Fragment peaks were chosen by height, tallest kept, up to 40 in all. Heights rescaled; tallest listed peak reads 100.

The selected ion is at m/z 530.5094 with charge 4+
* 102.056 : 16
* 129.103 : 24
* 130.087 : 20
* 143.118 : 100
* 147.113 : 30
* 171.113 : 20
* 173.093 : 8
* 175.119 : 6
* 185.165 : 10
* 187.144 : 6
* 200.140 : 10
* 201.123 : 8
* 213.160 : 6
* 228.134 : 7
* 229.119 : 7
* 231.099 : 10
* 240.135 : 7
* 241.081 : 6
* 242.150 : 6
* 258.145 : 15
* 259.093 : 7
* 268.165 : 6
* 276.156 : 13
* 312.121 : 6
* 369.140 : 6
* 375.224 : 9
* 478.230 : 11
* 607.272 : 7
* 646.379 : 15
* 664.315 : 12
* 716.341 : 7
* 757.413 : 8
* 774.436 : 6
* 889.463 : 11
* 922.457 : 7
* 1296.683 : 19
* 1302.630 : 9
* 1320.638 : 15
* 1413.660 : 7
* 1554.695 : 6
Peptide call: AVEEAGIEPVDRPEIDVEK, carrying an aluminium ion in place of three protons (+23.958 Da) at an undetermined site (prob. 0.40)
Observed mass: 2118.008 Da
What each peak is: 102.056 (immonium E), 129.103 (y1-18), 130.087 (y1-17), 143.118 (a2), 147.113 (y1), 171.113 (b2), 201.123 (internal VE-28), 229.119 (internal VE), 231.099 (internal EE-28), 241.081 (internal EE-18), 242.150 (internal AGI), 258.145 (y2-18), 259.093 (internal EE), 276.156 (y2), 375.224 (y3), 716.341 (y12-18(2+)), 1302.630 (y11-18), 1320.638 (y11)

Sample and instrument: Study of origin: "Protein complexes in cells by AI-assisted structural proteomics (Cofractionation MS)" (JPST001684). Organism: Bacillus subtilis subsp. subtilis str. 168. The sample: strain: 168. Digestion: trypsin. Spectra from Q Exactive.